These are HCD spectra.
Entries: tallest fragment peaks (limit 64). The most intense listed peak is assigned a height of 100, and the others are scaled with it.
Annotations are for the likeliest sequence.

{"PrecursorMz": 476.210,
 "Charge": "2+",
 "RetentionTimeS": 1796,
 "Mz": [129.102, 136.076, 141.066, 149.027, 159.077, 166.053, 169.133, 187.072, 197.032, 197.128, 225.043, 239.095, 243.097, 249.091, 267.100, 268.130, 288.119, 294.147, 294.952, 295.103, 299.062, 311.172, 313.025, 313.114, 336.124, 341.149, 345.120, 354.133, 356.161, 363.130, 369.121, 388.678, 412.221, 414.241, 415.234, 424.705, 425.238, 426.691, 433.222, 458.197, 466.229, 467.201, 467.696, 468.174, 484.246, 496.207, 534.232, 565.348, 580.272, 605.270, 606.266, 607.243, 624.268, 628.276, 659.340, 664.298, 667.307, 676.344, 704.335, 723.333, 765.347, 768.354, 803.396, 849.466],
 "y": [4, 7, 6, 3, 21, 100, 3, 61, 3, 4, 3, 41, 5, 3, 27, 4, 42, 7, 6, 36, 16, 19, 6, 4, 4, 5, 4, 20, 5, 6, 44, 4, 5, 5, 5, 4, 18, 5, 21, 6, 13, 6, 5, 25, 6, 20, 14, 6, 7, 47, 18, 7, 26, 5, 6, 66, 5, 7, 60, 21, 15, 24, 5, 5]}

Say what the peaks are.
159.08 -> a2; 166.05 -> y1; 169.13 -> int. PV-CO; 187.07 -> b2; 197.13 -> int. PV; 249.09 -> y2-H2O; 267.10 -> y2; 288.12 -> b3; 311.17 -> int. PVN; 336.12 -> y3-H2O; 354.13 -> y3; 412.22 -> int. TPVN; 466.23 -> b5-H2O; 467.20 -> p-H2O^2+; 467.70 -> p-NH3^2+; 468.17 -> y4; 484.25 -> b5; 580.27 -> b6-H2O; 664.30 -> y6; 667.31 -> b7-H2O; 765.35 -> y7; 768.35 -> b8-H2O

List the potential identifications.
GETPVNSTM[+15.9949]
Conf.: 99%

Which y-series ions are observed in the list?
y1, y2, y3, y4, y6 and y7.